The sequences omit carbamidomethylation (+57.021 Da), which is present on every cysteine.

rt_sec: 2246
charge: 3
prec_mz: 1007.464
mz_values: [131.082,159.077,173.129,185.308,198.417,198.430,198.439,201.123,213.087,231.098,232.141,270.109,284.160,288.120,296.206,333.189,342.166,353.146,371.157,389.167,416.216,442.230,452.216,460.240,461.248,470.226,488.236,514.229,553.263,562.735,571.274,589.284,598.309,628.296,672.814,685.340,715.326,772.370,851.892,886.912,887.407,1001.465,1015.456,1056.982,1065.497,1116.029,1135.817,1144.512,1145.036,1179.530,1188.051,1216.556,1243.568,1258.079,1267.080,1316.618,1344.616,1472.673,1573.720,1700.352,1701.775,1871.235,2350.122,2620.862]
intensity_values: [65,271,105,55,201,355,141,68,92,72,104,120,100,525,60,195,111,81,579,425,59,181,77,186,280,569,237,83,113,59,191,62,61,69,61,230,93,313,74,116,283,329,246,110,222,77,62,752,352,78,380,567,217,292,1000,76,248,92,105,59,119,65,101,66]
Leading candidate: TGETVTGSGTQTQAGATQTVEQDSSHQTGR, 0.99
PTMs: none
Molecular formula: C118H194N40O53
Theoretical neutral mass: 3019.3715 Da
Explained intensity: 73%
From protein: Cornulin (CRNN, Q9UBG3)
Protein positions: 223-252
Protein's organism: Homo sapiens
Measured neutral mass: 3019.370 Da
Residues the ladder does not order: T1-G2, S8-G9, T12-Q13, G15-A16, V20-E21, Q22-D23, G29-R30
Explained peaks:
131.082,a2
159.077,b2
173.129,internal-TV-CO
201.123,internal-TV
213.087,internal-ET-H2O
231.098,internal-ET
232.141,y2
270.109,b3-H2O
288.120,b3
333.189,y3
371.157,b4-H2O
389.167,b4
460.240,a5
461.248,y4
470.226,b5-H2O
488.236,b5
571.274,b6-H2O
589.284,b6
598.309,y5
628.296,b7-H2O
672.814,y12(2+)
685.340,y6
715.326,b8-H2O
772.370,y7
886.912,y17(2+)
1001.465,y19(2+)
1015.456,y9
1056.982,y20-NH3(2+)
1065.497,y20(2+)
1116.029,y21(2+)
1179.530,y23-NH3(2+)
1188.051,y23(2+)
1216.556,y24(2+)
1243.568,y11
1258.079,y25-H2O(2+)
1267.080,y25(2+)
1316.618,y26(2+)
1344.616,y12
1472.673,y13
1573.720,y14
1701.775,y16

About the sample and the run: The origin of the sample is Homo sapiens. Conditions of this sample: material: saliva; clinical group: healthy; fraction: 3. Ion dissociation was performed by HCD.